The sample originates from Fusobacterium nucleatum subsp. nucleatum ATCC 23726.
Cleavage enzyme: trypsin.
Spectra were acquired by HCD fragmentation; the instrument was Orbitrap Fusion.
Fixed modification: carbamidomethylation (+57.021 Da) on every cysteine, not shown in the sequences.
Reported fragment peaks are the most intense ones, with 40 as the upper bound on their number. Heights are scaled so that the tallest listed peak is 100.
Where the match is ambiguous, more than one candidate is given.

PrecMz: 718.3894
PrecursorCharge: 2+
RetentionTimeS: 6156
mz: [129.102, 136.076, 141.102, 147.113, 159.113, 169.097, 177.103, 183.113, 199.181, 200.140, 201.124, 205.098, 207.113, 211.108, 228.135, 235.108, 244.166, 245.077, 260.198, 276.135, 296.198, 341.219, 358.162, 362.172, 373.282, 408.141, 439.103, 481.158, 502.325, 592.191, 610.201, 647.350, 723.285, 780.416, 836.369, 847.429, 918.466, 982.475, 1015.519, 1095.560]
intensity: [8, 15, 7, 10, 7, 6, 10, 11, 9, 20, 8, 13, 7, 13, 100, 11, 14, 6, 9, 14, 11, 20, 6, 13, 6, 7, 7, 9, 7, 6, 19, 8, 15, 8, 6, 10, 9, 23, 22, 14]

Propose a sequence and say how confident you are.
INIISDYDEIIK - confident

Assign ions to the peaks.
[(129.102, "y1-H2O"), (136.076, "imm(Y)"), (147.113, "y1"), (183.113, "int IS-H2O"), (200.140, "a2"), (201.124, "int IS"), (211.108, "b2-NH3"), (228.135, "b2"), (245.077, "int DE"), (260.198, "y2"), (341.219, "b3"), (358.162, "int DEI"), (373.282, "y3"), (408.141, "int YDE"), (481.158, "int SDYD"), (502.325, "y4"), (780.416, "y6"), (982.475, "y8"), (1095.560, "y9")]
Looks chimeric with: YAVPTYYVLAPAEASSNLAR (3+, m/z 719.37): b2 235.108, y6 647.350, y8 847.429, y9 918.466, y10 1015.519